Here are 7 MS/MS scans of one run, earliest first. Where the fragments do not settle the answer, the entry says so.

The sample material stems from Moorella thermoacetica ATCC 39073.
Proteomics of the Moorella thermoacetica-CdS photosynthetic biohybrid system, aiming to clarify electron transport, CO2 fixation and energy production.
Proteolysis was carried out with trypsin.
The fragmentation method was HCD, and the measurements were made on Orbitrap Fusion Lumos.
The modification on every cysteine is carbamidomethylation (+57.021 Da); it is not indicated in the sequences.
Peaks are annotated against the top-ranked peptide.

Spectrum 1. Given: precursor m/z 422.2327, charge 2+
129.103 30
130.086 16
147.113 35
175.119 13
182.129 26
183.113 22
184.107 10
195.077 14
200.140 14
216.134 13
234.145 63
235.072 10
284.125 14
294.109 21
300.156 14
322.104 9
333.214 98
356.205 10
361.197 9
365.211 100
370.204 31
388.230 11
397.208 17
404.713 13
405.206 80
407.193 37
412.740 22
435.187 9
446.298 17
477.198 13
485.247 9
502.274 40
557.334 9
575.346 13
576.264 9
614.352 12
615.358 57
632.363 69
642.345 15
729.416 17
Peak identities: 147.113 [y1+], 234.145 [y2+], 333.214 [y3+], 446.298 [y4+], 575.346 [y5+], 632.363 [y6+], 729.416 [y7+], 365.211 [y7++], 129.103 [y1-H2O+], 130.086 [y1-NH3+], 216.134 [y2-H2O+], 557.334 [y5-H2O+], 614.352 [y6-H2O+], 356.205 [y7-H2O++], 195.077 [b2-NH3+], 184.107 [a2+], 284.125 [internal-PGE], 300.156 [internal-GEI], 397.208 [internal-PGEI]
Ranking:
* NPGEIVSK [0.99]
Elemental formula: C36H62N10O13
Monoisotopic mass: 842.4498 Da
Bonds covered: 7 of 7

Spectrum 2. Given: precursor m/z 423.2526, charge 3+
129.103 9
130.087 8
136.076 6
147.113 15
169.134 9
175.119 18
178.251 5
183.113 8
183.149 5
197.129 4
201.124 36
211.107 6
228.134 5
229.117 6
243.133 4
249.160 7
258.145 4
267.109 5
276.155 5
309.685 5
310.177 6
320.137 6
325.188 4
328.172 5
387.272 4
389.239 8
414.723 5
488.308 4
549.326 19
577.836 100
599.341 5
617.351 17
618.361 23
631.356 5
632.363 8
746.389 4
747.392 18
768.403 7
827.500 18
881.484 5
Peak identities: 175.119 [y1+], 387.272 [y3+], 827.500 [y7+], 549.326 [y10++], 577.836 [y11++], 228.134 [b3+], 881.484 [b9+], 328.172 [internal-GGGR]
Ranking:
* LGGGRPTLELVR [0.90]
Elemental formula: C55H98N18O16
Monoisotopic mass: 1266.7408 Da
Bonds covered: 6 of 11

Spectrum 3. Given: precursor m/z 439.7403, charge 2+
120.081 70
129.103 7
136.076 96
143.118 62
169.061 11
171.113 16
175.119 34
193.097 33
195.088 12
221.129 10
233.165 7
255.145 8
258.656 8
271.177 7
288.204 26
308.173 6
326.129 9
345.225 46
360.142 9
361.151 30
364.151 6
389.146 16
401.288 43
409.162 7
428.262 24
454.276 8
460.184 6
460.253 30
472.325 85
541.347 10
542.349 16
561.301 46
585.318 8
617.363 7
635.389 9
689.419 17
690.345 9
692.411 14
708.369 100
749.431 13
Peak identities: 175.119 [y1+], 345.225 [y3+], 460.253 [y4+], 561.301 [y5+], 708.369 [y6+], 171.113 [b2+], 143.118 [a2+], 364.151 [internal-FTD], 120.081 [immonium F]
Ranking:
* AVFTDIGR [0.95]
Elemental formula: C39H63N11O12
Monoisotopic mass: 877.4658 Da
Bonds covered: 5 of 7
Likely co-fragmented peptide: EGGYALLR (2+), giving 288.204 [y2+], 401.288 [y3+], 472.325 [y4+], 635.389 [y5+], 692.411 [y6+], 749.431 [y7+]

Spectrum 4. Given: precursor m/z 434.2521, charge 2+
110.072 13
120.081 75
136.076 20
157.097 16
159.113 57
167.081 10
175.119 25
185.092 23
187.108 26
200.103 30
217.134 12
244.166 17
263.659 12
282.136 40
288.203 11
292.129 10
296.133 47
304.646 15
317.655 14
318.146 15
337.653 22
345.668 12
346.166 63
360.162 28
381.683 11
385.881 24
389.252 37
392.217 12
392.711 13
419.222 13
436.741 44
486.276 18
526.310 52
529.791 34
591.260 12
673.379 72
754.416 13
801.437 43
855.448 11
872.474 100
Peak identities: 244.166 [y2+], 754.416 [y6+], 120.081 [immonium F], 136.076 [immonium Y]
Ranking:
* ISYLFPK [0.55]
* GVSPHTIR as its M+1 isotope [0.20]
* another sequence or form [0.25]

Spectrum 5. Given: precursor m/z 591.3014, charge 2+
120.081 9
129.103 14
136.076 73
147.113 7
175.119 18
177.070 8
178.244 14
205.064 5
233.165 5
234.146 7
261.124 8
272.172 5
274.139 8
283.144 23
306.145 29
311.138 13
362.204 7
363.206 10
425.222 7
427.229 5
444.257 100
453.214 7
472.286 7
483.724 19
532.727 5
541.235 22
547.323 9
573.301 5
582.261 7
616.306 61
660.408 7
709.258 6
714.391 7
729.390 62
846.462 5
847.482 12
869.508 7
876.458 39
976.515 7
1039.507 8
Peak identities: 175.119 [y1+], 444.257 [y4+], 616.306 [y6+], 729.390 [y7+], 876.458 [y8+], 306.145 [b3+], 453.214 [b4+], 427.229 [y4-NH3+], 425.222 [a4+], 283.144 [internal-YF-CO], 311.138 [internal-YF], 120.081 [immonium F], 136.076 [immonium Y]
Ranking:
* AAYFLGDPTAR [0.99]
Elemental formula: C54H80N14O16
Monoisotopic mass: 1180.5877 Da
Bonds covered: 5 of 10

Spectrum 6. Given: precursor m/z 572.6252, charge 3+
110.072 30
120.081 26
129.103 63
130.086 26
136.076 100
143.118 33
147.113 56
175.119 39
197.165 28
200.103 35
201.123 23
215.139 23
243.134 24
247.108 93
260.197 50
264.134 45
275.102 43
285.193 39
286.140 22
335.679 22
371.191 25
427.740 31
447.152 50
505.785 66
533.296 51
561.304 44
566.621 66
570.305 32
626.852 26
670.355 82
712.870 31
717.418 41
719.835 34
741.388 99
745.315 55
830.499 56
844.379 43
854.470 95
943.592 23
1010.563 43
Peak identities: 147.113 [y1+], 260.197 [y2+], 533.296 [y5+], 670.355 [y6+], 335.679 [y6++], 741.388 [y7+], 854.470 [y8+], 427.740 [y8++], 1010.563 [y10+], 505.785 [y10++], 570.305 [y11++], 626.852 [y12++], 712.870 [y14++], 129.103 [y1-H2O+], 130.086 [y1-NH3+], 561.304 [y11-H2O++], 275.102 [b2-NH3+], 447.152 [b4-NH3+], 745.315 [b7-H2O+], 844.379 [b8-H2O+], 719.835 [b14-H2O++], 264.134 [a2+], 566.621 [prec-H2O+++], 215.139 [internal-LE-CO], 243.134 [internal-LE], 286.140 [internal-GDL], 110.072 [immonium H], 136.076 [immonium Y]
Ranking:
* QYGDLEGVLAHSGEIK [0.99]
Elemental formula: C75H118N20O26
Monoisotopic mass: 1714.8526 Da
Bonds covered: 10 of 15

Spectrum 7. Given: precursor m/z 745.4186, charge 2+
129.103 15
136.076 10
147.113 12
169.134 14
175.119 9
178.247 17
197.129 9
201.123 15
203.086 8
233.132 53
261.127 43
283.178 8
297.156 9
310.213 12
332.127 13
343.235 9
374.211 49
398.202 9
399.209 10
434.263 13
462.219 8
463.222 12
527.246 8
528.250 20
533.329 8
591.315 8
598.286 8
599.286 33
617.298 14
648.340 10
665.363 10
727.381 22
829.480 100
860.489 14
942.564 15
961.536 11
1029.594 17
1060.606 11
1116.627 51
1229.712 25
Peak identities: 147.113 [y1+], 434.263 [y4+], 533.329 [y5+], 829.480 [y9+], 942.564 [y10+], 1029.594 [y11+], 1116.627 [y12+], 1229.712 [y13+], 261.127 [b2+], 374.211 [b3+], 129.103 [y1-H2O+], 197.129 [b2-CH4SO+], 310.213 [b3-CH4SO+], 233.132 [a2+], 201.123 [internal-LS], 297.156 [internal-PGAA]
Ranking:
* M[+15.9949]LLSSLPGAAVTSVK [0.99]
Elemental formula: C65H116N16O21S
Monoisotopic mass: 1488.8222 Da
Bonds covered: 8 of 14
Likely co-fragmented peptide: MAEVVTPYGTVPVK (2+), giving 203.086 [b2+], 332.127 [b3+], 343.235 [y3+], 860.489 [y8+], 961.536 [y9+], 1060.606 [y10+]